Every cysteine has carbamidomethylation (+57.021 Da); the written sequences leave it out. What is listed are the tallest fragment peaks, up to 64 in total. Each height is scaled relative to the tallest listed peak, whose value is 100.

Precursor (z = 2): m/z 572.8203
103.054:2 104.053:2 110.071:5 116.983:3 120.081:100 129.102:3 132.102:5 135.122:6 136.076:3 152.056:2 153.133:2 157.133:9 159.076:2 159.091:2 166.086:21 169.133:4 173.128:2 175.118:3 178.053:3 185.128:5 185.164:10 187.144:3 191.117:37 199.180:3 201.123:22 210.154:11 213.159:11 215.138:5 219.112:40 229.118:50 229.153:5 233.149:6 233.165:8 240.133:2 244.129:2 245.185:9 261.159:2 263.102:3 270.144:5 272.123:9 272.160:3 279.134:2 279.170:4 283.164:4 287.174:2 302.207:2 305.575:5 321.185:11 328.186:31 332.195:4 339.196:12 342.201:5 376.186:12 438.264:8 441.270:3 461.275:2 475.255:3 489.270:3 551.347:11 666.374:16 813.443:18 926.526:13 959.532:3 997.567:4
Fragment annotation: 153.133 -> y(1); 210.154 -> y(2); 339.196 -> y(3); 438.264 -> y(4); 551.347 -> y(5); 666.374 -> y(6); 813.443 -> y(7); 926.526 -> y(8); 997.567 -> y(9); 219.112 -> b(2); 332.195 -> b(3); 135.122 -> y(1)-18; 321.185 -> y(3)-18; 191.117 -> a(2); 157.133 -> internal AL-28; 185.128 -> internal AL; 185.164 -> internal LV-28; 201.123 -> internal DL-28; 213.159 -> internal LV; 229.118 -> internal DL; 233.165 -> internal LF-28; 261.159 -> internal LF; 263.102 -> internal FD; 328.186 -> internal DLV; 342.201 -> internal LVE; 376.186 -> internal LFD; 475.255 -> internal FDLV; 489.270 -> internal LFDL; 120.081 -> F immonium
Match: FALFDLVEGK[Label:13C(6)] [confident]
Molecular formula: C49[13C]6H83N11O15; Theoretical neutral mass: 1143.6271 Da; Error: -1.0 ppm; Intensity explained: 77%; Bonds covered: 9 of 9; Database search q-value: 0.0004; Protein match: Myomesin-1 (Myom1, Q62234); Precursor neutral mass: 1143.626 Da

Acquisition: Material from Mus musculus was analysed. Recorded for this sample: treatment: pulsed SILAC heavy lysine diet. Enzymatic digestion was performed using trypsin. Fragmentation mode: HCD.